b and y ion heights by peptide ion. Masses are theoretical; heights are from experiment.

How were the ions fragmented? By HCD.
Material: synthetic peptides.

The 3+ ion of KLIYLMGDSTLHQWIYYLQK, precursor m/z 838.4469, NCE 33
147.113 96 y1
242.186 52 b2
275.171 70 y2
355.270 59 b3
388.255 63 y3
518.334 44 b4
551.319 63 y4
631.418 44 b5
639.835 44 y9(2+)
686.868 15 b12(2+)
714.382 100 y5
750.898 37 b13(2+)
762.458 15 b6
790.417 41 y12(2+)
827.466 37 y6
843.937 33 b14(2+)
876.441 30 y14(2+)
900.479 44 b15(2+)
934.507 19 b8
941.961 70 y15(2+)
982.011 30 b16(2+)
998.503 52 y16(2+)
1013.545 70 y7
1080.035 41 y17(2+)
1136.577 19 y18(2+)
1141.604 56 y8
1235.670 19 b11
1278.663 48 y9

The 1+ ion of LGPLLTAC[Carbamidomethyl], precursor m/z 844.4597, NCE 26
250.086 25 y2
268.166 29 b3
351.133 38 y3
381.250 93 b4
464.217 54 y4
494.334 100 b5
595.381 49 b6
666.419 60 b7
674.354 97 y6

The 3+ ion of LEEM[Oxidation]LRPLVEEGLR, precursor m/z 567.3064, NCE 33
175.119 8 y1
243.134 30 b2
345.224 15 y3
372.177 3 b3
394.702 4 b6(2+)
456.761 4 y8(2+)
474.267 15 y4
499.771 1 b8(2+)
519.212 1 b4
534.812 11 y9(2+)
591.354 19 y10(2+)
603.310 19 y5
664.871 21 y11(2+)
702.378 10 y6
729.393 100 y12(2+)
788.397 3 b6
793.914 65 y13(2+)
815.462 2 y7
912.515 21 y8
998.534 2 b8

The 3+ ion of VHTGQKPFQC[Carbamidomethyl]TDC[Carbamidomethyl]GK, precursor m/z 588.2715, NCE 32
147.113 6 y1
204.134 12 y2
237.135 100 b2
338.182 11 b3
364.165 36 y3
448.243 1 b8(2+)
479.192 8 y4
512.272 2 b9(2+)
523.262 3 b5
556.729 12 y9(2+)
580.240 12 y5
620.776 14 y10(2+)
700.325 3 b12(2+)
713.316 17 y12(2+)
740.270 23 y6
763.840 69 y13(2+)
832.369 2 y14(2+)
868.329 11 y7
1015.397 10 y8
1112.450 68 y9
1240.545 5 y10

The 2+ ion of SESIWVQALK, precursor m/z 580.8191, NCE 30
147.113 9 y1
217.082 58 b2
260.197 6 y2
304.114 31 b3
331.234 12 y3
372.724 5 y6(2+)
417.198 2 b4
429.266 1 y7(2+)
459.293 19 y4
558.361 32 y5
603.277 3 b5
744.440 100 y6
857.524 20 y7
944.556 69 y8

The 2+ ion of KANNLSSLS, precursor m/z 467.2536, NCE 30
106.050 74 y1
200.139 3 b2
219.134 23 y2
271.158 11 b5(2+)
306.166 4 y3
314.182 2 b3
314.674 2 b6(2+)
393.198 3 y4
428.225 17 b4
506.282 7 y5
541.309 13 b5
628.341 12 b6
715.373 100 b7
828.457 34 b8

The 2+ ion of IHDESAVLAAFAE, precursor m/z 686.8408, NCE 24
148.060 17 y1
219.098 52 y2
251.150 3 b2
366.166 28 y3
376.682 2 b7(2+)
433.224 23 b8(2+)
437.203 13 y4
468.743 87 b9(2+)
495.220 2 b4
504.261 100 b10(2+)
508.240 8 y5
577.796 36 b11(2+)
613.314 15 b12(2+)
621.324 7 y6
653.289 7 b6
752.357 30 b7
865.441 23 b8
936.479 36 b9
1007.504 79 y10
1154.584 20 b11
1225.621 4 b12

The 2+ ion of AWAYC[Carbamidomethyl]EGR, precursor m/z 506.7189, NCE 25
232.140 3 y2
258.124 42 b2
329.161 9 b3
361.183 2 y3
471.200 7 y7(2+)
492.224 1 b4
521.214 14 y4
684.277 33 y5
755.314 100 y6